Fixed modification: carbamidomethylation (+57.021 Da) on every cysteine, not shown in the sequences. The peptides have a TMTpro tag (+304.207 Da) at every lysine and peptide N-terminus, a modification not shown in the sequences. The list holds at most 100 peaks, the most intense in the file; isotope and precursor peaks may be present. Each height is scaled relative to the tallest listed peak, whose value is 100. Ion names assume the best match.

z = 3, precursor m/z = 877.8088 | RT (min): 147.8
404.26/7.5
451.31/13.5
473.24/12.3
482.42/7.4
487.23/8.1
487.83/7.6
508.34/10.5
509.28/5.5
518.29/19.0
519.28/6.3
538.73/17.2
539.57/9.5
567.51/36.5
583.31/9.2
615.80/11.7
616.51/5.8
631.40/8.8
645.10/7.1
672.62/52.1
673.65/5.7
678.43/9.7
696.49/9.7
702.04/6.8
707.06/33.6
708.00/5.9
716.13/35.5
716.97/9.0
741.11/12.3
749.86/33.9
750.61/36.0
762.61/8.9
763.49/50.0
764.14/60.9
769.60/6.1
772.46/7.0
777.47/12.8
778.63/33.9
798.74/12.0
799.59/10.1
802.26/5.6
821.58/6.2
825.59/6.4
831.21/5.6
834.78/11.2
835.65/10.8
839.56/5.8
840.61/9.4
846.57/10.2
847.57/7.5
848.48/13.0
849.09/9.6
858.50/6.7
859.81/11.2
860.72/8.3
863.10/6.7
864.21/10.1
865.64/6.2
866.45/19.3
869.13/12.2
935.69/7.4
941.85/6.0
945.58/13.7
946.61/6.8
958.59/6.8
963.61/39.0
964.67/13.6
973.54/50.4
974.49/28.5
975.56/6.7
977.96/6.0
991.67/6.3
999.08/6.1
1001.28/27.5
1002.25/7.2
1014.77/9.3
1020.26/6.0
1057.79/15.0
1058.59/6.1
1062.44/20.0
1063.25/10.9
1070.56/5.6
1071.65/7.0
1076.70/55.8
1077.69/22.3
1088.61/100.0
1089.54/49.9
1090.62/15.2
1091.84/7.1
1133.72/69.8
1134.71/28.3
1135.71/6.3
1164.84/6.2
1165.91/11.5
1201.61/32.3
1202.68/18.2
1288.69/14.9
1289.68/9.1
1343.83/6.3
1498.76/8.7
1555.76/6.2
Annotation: y3 404.26; y4 518.29; y4 isotope 519.28; b8(2+) 567.51; y5 631.40; y11(2+) 645.10; b10(2+) 672.62; b3 678.43; b11-H2O(2+) 707.06; b11(2+) 716.13; y13-H2O(2+) 741.11; y13(2+) 749.86; b12-H2O(2+) 763.49; b12(2+) 772.46; b4 777.47; y14(2+) 778.63; b5-H2O 846.57; y7-H2O 858.50; b6-H2O 945.58; b6-H2O isotope 946.61; b6 963.61; b6 isotope 964.67; y8 973.54; y8 isotope 974.49; b16(2+) 1001.28; b17(2+) 1057.79; y9-H2O 1070.56; b7 1076.70; b7 isotope 1077.69; y9 1088.61; y9 isotope 1089.54; b8 1133.72; b8 isotope 1134.71; y10 1201.61; y10 isotope 1202.68; y11 1288.69; y11 isotope 1289.68; b10 1343.83; y13 1498.76; y14 1555.76
Assignment: ELMVSVLGPLSIDPNMLNTQR
Confidence: 99%
PTMs: only the fixed ones
Calculated mass: 2630.4096 Da
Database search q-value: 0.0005
Protein: Dystonin (DST, Q03001)
Position in protein: 4645-4665
Organism: Homo sapiens

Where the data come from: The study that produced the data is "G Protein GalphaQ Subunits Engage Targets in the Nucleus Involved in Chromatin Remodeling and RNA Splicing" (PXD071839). Species of origin: Homo sapiens. Digestion protease: trypsin. Acquired on Orbitrap Fusion with CID. Fragment masses are of low resolution, good to about 0.5 m/z.